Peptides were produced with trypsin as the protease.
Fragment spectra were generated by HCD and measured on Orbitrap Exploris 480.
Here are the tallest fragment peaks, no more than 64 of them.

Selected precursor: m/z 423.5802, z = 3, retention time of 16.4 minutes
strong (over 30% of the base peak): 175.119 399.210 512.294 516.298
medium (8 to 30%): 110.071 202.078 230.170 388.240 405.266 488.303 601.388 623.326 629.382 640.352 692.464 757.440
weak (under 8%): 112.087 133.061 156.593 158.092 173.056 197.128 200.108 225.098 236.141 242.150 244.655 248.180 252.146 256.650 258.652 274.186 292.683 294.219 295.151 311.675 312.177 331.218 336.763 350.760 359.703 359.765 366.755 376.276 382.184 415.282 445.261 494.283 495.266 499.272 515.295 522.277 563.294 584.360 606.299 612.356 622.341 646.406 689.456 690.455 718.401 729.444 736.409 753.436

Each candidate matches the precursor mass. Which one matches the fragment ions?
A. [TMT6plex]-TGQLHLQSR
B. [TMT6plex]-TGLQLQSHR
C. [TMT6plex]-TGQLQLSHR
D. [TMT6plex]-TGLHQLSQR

Answer: C

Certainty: very high, 99%
Interpreted peaks:
- Imm-H, 110.071
- Imm-R-NH3, 112.087
- y2++, 156.593
- y1-NH3+, 158.092
- y1+, 175.119
- y3++, 200.108
- int(SH), 225.098
- whole tag, 230.170
- int(QL), 242.150
- y4++, 256.650
- y2-NH3+, 295.151
- y5-H2O++, 311.675
- y2+, 312.177
- b1+, 331.218
- y3-NH3+, 382.184
- b2+, 388.240
- y3+, 399.210
- a3+, 488.303
- y4-H2O+, 494.283
- y4-NH3+, 495.266
- b3-NH3+, 499.272
- y4+, 512.294
- b3+, 516.298
- a4+, 601.388
- b4-NH3+, 612.356
- y5-H2O+, 622.341
- y5-NH3+, 623.326
- b4+, 629.382
- y5+, 640.352
- a5+, 729.444
- y6-NH3+, 736.409
- y6+, 753.436
- b5+, 757.440